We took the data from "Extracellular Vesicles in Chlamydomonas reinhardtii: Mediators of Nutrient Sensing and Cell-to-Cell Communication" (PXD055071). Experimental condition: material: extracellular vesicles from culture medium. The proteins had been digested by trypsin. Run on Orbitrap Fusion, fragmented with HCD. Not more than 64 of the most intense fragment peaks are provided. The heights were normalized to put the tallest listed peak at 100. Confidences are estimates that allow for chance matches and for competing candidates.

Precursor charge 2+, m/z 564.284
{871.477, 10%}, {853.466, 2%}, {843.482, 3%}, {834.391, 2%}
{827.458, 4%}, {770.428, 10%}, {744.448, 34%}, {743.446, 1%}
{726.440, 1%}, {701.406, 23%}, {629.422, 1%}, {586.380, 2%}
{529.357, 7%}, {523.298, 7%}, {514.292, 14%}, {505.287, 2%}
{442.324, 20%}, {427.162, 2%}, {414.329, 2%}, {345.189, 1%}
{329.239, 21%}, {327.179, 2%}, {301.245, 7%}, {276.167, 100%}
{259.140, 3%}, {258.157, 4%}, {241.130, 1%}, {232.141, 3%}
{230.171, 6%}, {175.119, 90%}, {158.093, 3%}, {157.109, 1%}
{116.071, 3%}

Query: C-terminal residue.
Arginine, R.

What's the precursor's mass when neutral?
From (m/z − 1.00728) × 2 we get 1126.553 Da.

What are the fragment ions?
157.109 y1-H2O, 158.093 y1-NH3, 175.119 y1, 230.171 intact tag, 258.157 y2-H2O, 259.140 y2-NH3, 276.167 y2, 301.245 a1, 329.239 b1, 414.329 a2, 427.162 y3, 442.324 b2, 529.357 b3, 586.380 b4, 701.406 b5, 834.391 b6-H2O

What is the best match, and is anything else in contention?
[TMT6plex]-VLSGDC[Trioxidation]TR (fairly confident)

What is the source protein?
Uncharacterized protein (CHLRE_18g750047v5, A0A2K3CNK7), residues 1794 to 1801 (other genes whose proteins hold it: 1).

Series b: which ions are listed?
b1, b2, b3, b4 and b5.

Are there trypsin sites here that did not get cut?
None present.